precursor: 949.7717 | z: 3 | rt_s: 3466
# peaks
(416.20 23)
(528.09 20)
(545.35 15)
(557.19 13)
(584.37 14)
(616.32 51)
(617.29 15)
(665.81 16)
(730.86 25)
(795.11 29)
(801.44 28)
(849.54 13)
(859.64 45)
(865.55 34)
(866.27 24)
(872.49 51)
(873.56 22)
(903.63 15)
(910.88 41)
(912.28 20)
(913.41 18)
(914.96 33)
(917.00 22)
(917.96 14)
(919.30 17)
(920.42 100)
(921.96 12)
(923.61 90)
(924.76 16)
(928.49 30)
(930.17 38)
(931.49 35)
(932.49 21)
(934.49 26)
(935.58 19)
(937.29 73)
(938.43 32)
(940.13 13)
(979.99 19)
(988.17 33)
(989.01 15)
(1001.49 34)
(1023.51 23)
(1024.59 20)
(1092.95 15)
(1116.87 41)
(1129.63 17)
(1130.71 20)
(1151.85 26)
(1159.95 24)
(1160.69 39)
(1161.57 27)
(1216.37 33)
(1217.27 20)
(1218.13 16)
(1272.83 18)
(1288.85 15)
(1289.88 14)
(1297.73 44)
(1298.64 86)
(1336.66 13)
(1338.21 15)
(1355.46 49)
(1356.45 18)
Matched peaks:
416.20	y(3)
545.35	y(4)
616.32	y(5)
1130.71	y(9)
1160.69	y(18)++
1355.46	y(21)++
528.09	b(4)
584.37	b(9)++
665.81	b(10)++
795.11	b(12)++
859.64	b(13)++
923.61	b(14)++
988.17	b(15)++
1023.51	b(16)++
1116.87	b(17)++
1216.37	b(19)++
1151.85	b(18)++ or y(18)-H2O++
617.29	y(5) isotope
Possible identities: {"HDC(cam)DLLREQYEEEQEAK(cm)AELQR": 0.75}

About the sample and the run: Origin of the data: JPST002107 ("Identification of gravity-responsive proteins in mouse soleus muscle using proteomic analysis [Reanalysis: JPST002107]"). Organism of origin: Mus musculus. Digestion enzyme: trypsin. Note that the data were acquired on LTQ Orbitrap Elite with CID fragmentation. Fragment tolerance: 0.5 m/z.